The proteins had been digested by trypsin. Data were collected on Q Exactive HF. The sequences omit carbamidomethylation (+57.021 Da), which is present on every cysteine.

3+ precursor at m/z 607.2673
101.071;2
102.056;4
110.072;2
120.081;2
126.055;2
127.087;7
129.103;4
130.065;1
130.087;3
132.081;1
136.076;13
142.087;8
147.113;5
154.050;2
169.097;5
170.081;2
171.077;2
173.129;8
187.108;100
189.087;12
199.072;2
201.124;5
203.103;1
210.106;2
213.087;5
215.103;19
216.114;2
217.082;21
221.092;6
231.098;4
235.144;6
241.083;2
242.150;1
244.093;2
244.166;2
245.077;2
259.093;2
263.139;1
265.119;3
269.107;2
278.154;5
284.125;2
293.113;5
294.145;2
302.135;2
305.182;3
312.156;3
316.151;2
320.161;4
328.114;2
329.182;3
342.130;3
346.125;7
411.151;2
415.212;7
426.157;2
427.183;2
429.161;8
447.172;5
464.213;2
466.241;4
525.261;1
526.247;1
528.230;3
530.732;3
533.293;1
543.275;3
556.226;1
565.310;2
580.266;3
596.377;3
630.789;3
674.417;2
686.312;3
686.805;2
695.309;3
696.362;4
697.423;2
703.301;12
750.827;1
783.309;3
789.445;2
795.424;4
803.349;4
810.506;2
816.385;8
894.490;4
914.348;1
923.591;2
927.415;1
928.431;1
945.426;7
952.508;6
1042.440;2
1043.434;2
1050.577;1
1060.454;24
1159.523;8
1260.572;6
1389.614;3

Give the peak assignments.
101.071 is imm. Q | 102.056 is imm. E | 110.072 is imm. H | 129.103 is y1-18 | 130.087 is y1-17 | 147.113 is y1 | 173.129 is int(TV-28) | 187.108 is a2 | 189.087 is int(SE-28) | 199.072 is int(SE-18) | 201.124 is int(TV) | 203.103 is int(ET-28) | 213.087 is int(ET-18) | 215.103 is b2 | 217.082 is int(SE) | 231.098 is int(ET) | 241.083 is int(EE-18) | 245.077 is int(DE) | 259.093 is int(EE) | 269.107 is int(HM) | 278.154 is y2 | 284.125 is b3-18 | 302.135 is b3 | 316.151 is int(VSE) | 328.114 is int(SEE-18) | 346.125 is int(SEE) | 415.212 is y3 | 426.157 is int(CQH) | 447.172 is int(SEET) | 464.213 is y7-18^2 | 525.261 is y4-18 | 526.247 is y4-17 | 530.732 is y8^2 | 543.275 is y4 | 580.266 is y9^2 | 630.789 is y10^2 | 686.312 is y11-18^2 | 695.309 is y11^2 | 703.301 is y5 | 750.827 is y12-18^2 | 803.349 is y13^2 | 816.385 is y6 | 927.415 is y7-18 | 945.426 is y7 | 1042.440 is y8-18 | 1043.434 is y8-17 | 1060.454 is y8 | 1159.523 is y9 | 1260.572 is y10 | 1389.614 is y11

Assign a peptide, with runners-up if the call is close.
#1 DVSEETVDELCQHMK - 99%

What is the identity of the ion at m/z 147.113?
m/z: 147.113 | Ion: y1 | Description: the last residue (K), charge 1+

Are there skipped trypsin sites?
Zero missed sites.

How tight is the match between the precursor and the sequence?
Error +2.0 ppm vs. calculated m/z 607.2661.